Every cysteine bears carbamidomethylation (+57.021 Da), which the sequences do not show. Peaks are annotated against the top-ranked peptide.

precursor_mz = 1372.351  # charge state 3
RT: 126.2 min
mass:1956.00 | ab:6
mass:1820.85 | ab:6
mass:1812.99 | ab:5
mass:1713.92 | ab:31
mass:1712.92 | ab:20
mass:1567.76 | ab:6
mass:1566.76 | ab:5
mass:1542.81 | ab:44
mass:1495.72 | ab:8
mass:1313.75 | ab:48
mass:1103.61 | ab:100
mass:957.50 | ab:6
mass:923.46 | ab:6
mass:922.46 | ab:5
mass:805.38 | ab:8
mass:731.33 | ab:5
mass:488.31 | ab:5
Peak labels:
488.31 → y4
1103.61 → y10
1313.75 → y12
1542.81 → y15
1712.92 → y17
922.46 → b9
1495.72 → b14
1566.76 → b15
805.38 → b8-H2O
1567.76 → b15 isotope
1713.92 → y17 isotope
Best hit: SGTLTYEAVKQTTDAGFGQSTCVGIGGDPIPGSNFIDILK [60%]

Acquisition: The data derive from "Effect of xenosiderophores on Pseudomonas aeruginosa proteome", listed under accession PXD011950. The sample was prepared from Pseudomonas aeruginosa PAO1. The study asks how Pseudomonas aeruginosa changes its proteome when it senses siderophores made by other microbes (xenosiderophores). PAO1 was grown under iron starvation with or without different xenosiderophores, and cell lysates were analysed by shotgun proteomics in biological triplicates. The sample: strain: PAO1; material: cell lysate; medium: iron-starvation medium. The digesting enzyme was trypsin. The data come from Q Exactive.